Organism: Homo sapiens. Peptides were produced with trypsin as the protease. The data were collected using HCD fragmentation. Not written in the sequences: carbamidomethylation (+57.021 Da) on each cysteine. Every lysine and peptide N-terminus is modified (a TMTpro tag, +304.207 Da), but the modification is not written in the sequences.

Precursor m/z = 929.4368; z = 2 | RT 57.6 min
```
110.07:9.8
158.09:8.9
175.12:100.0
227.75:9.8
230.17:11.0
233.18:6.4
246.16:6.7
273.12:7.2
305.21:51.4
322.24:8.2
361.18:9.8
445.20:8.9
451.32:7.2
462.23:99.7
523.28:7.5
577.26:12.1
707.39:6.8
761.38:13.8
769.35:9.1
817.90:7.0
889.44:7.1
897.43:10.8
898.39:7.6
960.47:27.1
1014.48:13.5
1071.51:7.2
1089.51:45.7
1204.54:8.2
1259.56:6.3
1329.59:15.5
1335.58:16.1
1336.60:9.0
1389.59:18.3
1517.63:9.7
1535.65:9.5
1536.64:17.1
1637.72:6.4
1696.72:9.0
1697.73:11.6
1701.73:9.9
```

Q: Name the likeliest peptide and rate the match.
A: W(+31.99)MDEAQALDTADR (fairly confident)

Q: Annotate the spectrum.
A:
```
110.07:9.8 [?]
158.09:8.9 [y1-NH3]
175.12:100.0 [y1]
227.75:9.8 [?]
230.17:11.0 [?]
233.18:6.4 [?]
246.16:6.7 [?]
273.12:7.2 [y2-NH3]
305.21:51.4 [intact tag]
322.24:8.2 [?]
361.18:9.8 [y3]
445.20:8.9 [y4-NH3]
451.32:7.2 [?]
462.23:99.7 [y4]
523.28:7.5 [b1]
577.26:12.1 [y5]
707.39:6.8 [?]
761.38:13.8 [y7]
769.35:9.1 [b3]
817.90:7.0 [?]
889.44:7.1 [y8]
897.43:10.8 [?]
898.39:7.6 [b4]
960.47:27.1 [y9]
1014.48:13.5 [?]
1071.51:7.2 [y10-H2O]
1089.51:45.7 [y10]
1204.54:8.2 [y11]
1259.56:6.3 [?]
1329.59:15.5 [?]
1335.58:16.1 [y12]
1336.60:9.0 [?]
1389.59:18.3 [?]
1517.63:9.7 [?]
1535.65:9.5 [?]
1536.64:17.1 [?]
1637.72:6.4 [?]
1696.72:9.0 [?]
1697.73:11.6 [?]
1701.73:9.9 [?]
```

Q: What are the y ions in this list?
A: y1, y3, y4, y5, y7, y8, y9, y10, y11 and y12.

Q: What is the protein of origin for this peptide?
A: N-alpha-acetyltransferase 15, NatA auxiliary subunit (NAA15, Q9BXJ9), residues 430 to 442.

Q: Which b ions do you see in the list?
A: b1, b3 and b4.

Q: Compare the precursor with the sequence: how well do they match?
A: Calculated m/z 929.4340 implies an error of +3.0 ppm.